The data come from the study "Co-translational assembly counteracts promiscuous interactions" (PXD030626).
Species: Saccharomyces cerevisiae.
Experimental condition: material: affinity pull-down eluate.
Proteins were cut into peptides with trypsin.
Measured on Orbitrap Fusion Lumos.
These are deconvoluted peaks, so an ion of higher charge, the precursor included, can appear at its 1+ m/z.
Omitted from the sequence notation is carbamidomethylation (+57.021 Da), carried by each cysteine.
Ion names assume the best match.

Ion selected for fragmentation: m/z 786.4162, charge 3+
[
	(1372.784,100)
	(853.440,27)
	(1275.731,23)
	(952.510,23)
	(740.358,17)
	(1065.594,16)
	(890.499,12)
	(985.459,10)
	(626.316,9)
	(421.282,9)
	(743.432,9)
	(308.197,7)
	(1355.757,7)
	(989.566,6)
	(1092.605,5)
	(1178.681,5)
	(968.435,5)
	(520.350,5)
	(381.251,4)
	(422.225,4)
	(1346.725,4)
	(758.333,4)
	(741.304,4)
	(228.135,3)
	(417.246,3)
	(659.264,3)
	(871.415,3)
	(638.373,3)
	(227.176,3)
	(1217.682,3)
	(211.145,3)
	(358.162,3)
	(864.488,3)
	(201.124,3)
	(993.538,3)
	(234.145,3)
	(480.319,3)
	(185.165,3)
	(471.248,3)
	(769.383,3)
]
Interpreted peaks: b2+ at 201.124; internal PL at 211.145; internal LL at 227.176; internal LN at 228.135; y2+ at 234.145; internal PPL at 308.197; internal PPLL at 421.282; y4+ at 422.225; internal PPLLV at 520.350; y6+ at 626.316; y12++ at 638.373; b6+ at 659.264; y7+ at 740.358; b7-NH3+ at 741.304; b7+ at 758.333; y8+ at 853.440; b8+ at 871.415; y9+ at 952.510; b9-NH3+ at 968.435; b9+ at 985.459; y10+ at 1065.594; y11+ at 1178.681; y12+ at 1275.731; y13-NH3+ at 1355.757; y13+ at 1372.784
Candidate: SLNNDDVLNPPLLVLNGFSTSK
Chance of being right: 99%
PTMs: none
Calculated monoisotopic mass: 2356.2274 Da
Share of listed intensity explained: 82%
Bonds covered: 14 of 21
Measured neutral mass: 2356.227 Da
Order not fixed by the main ion series: S1-L2, N3-D6, G17-F18, S19-T20, S21-K22